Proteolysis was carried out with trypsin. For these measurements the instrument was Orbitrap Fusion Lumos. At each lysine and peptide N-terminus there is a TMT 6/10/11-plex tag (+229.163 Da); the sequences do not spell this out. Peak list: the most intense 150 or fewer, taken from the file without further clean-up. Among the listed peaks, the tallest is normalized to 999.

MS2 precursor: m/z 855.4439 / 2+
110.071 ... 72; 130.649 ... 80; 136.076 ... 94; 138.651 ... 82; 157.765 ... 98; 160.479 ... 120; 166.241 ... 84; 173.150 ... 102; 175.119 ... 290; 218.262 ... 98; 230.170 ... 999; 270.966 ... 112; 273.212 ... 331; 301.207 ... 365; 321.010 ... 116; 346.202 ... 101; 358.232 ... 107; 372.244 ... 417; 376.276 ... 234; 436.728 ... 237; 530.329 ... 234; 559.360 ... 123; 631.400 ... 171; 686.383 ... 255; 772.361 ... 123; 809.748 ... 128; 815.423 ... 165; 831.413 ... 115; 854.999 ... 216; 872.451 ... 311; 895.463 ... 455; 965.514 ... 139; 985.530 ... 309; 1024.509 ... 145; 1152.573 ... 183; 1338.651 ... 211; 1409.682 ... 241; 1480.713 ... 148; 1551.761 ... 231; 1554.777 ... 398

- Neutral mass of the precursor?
  1708.873 Da, where the mass equals 2 times (m/z − 1.00728).

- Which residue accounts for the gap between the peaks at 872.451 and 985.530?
  Peak-to-peak difference 113.079; matches leucine or isoleucine (L/I), residue mass 113.084.

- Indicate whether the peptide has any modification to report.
  Nope.

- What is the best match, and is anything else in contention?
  {"AAWQEGLASYQTR": "99%"}

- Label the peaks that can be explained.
  175.12 y1+, 895.46 y8+, 1024.51 y9+, 1152.57 y10+, 1338.65 y11+, 1409.68 y12+, 301.21 b1+, 372.24 b2+, 686.38 b4+, 815.42 b5+, 872.45 b6+, 985.53 b7+, 273.21 a1+, 530.33 a3+, 136.08 immonium Y, 230.17 intact tag

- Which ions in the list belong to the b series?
  b1, b2, b4, b5, b6 and b7.

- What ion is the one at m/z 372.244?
  Identity of m/z 372.244: b2+ - the first 2 residues (AA), charge 1+.

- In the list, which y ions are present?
  y1, y8, y9, y10, y11 and y12.